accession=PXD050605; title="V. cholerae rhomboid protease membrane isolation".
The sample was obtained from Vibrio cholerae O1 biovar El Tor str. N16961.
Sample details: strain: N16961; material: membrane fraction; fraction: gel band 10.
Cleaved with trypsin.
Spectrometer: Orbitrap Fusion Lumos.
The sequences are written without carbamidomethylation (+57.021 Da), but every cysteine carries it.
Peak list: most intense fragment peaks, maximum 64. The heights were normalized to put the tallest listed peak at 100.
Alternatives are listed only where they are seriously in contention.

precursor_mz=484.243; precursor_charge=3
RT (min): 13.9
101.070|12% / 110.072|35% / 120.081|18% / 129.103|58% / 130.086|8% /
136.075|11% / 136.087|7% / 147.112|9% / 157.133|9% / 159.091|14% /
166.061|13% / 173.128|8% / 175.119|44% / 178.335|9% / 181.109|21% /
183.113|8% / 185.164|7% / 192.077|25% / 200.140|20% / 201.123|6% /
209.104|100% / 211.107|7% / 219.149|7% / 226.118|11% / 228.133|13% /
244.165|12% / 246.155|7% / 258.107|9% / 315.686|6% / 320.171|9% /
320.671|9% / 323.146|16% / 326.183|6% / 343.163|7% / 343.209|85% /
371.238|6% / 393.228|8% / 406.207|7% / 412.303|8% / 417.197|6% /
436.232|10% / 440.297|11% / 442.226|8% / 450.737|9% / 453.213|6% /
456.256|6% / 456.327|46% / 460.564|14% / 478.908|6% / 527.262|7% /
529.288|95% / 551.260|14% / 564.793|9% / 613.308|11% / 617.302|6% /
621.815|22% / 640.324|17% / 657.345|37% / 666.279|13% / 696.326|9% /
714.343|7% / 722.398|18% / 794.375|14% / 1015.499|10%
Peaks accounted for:
  175.119 y1
  246.155 y2
  343.209 y3
  529.288 y4
  657.345 y5
  393.228 y6(2+)
  450.737 y7(2+)
  1015.499 y8
  564.793 y9(2+)
  621.815 y10(2+)
  460.564 y11(3+)
  209.104 b2
  323.146 b3
  436.232 b4
  551.260 b5
  666.279 b6
  794.375 b7
  326.183 y3-NH3
  640.324 y5-NH3
  442.226 y7-NH3(2+)
  613.308 y10-NH3(2+)
  453.213 b8-NH3(2+)
  181.109 a2
  200.140 int. NL-CO
  228.133 int. NL
  343.163 int. NLD
  101.070 imm(Q)
  110.072 imm(H)
  159.091 imm(W)
First choice: AHNLDDKQWPAR
Match confidence: 0.99
Formula: C63H95N21O19; Bonds covered: 11 of 11; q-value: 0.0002; Neutral mass: 1449.707 Da